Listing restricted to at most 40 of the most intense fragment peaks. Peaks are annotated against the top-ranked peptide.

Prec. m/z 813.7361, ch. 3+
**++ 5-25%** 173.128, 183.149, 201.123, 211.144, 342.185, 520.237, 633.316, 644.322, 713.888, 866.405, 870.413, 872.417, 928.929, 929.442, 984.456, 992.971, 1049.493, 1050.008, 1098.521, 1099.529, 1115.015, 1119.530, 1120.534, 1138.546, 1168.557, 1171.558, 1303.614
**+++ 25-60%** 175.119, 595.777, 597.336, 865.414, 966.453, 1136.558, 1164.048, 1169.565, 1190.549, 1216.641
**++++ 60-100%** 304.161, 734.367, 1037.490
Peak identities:
175.119 y1 +R
304.161 y2 +E
520.237 y4 +TD
633.316 y5 +I
734.367 y6 +T
865.414 y7 +M
966.453 y8 +T
1037.490 y9 +A
1136.558 y10 +V
928.929 y17²⁺
992.971 y18²⁺ +Q
1049.493 y19²⁺ +L
1115.015 y20²⁺ +M
211.144 b2 +IP
342.185 b3 +M
1119.530 b10
1190.549 b11 +A
1303.614 b12 +I
984.456 y18-NH3²⁺
183.149 a2
1120.534 b10+i
Best candidate: IPMLQNGDIDAIVATMTITDER, carrying a sodium ion in place of a proton (+21.982 Da) at an undetermined site (confidence 0.90)
Protein: Glutamine ABC transporter (Glutamine-binding lipoprotein) (BATR1942_11435, A0ABM5LZH1); Taxon: Bacillus atrophaeus; Measured neutral mass: 2438.186 Da

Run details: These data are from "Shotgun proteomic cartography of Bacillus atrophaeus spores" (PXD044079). Sample origin: Bacillus atrophaeus ATCC 9372. Conditions of this sample: strain: ATCC 9372; material: spores; extract: SDS-PAGE single band, trypsin digest. The sample was digested using trypsin. What were the spectra measured on? Q Exactive HF.